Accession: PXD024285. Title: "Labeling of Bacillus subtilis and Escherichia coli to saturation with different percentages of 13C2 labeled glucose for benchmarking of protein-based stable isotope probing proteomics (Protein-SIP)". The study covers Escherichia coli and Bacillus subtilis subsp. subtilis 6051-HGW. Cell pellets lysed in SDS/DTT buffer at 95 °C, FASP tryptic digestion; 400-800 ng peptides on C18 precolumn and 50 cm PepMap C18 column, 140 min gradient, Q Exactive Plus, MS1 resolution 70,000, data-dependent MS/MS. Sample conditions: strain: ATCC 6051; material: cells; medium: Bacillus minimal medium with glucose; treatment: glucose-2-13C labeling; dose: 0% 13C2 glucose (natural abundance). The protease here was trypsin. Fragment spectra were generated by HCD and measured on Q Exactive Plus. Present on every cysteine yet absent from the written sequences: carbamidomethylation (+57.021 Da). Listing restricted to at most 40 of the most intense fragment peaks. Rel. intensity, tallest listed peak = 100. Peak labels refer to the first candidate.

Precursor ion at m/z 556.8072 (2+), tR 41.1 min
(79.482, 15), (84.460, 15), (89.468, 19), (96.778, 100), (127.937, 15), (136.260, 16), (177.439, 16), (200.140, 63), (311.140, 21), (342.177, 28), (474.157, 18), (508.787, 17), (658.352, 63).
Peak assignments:
- y(5), 658.352
- b(3), 342.177
- a(2), 200.140
ID: NINLPEKER
Match probability: 0.90
Modifications: none | Error: +1.1 ppm | Matched intensity: 38% | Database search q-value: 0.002 | Observed mass: 1111.600 Da